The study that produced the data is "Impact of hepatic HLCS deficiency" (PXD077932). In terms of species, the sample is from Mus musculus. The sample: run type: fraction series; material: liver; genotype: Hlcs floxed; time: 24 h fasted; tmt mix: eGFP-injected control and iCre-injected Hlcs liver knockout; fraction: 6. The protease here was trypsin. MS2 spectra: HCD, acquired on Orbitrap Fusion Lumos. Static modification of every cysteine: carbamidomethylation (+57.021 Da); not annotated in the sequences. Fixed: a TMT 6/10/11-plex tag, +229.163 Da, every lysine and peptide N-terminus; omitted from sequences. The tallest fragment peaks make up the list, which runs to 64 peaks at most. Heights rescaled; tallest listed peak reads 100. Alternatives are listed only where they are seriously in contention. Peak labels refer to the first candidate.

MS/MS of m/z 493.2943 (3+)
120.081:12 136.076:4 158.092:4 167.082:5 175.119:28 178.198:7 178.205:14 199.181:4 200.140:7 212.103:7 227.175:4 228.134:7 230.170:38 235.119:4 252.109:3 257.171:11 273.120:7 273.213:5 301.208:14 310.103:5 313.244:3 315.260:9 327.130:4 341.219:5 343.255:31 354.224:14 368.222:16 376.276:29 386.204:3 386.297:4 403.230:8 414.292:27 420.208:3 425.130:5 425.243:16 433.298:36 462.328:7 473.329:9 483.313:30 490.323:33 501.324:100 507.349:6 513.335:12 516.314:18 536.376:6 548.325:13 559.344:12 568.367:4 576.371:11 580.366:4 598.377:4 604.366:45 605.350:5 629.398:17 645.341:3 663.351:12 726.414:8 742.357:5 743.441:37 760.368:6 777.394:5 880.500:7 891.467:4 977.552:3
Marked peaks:
175.119	y1 +R
403.230	y3 +LD
516.314	y4 +L
629.398	y5 +I
743.441	y6 +N
880.500	y7 +H
977.552	y8 +P
301.208	b1 +A
414.292	b2 +L
501.324	b3 +S
598.377	b4 +P
368.222	b5^2+ +H
425.243	b6^2+ +N
158.092	y1-NH3
273.120	y2-NH3
386.204	y3-NH3
726.414	y6-NH3
483.313	b3-H2O
580.366	b4-H2O
273.213	a1
386.297	a2
473.329	a3
199.181	int. IL-CO
200.140	int. NI-CO
227.175	int. IL
228.134	int. NI
235.119	int. PH
252.109	int. HN
341.219	int. NIL
230.170	tag ion
Potential peptides:
* ALSPHNILLDR (prob. 0.99)
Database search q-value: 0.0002
Protein: TBC domain-containing protein kinase-like protein (Tbck, Q8BM85)
Organism: Mus musculus
Measured neutral mass: 1476.861 Da
Residues the ladder does not order: L9-D10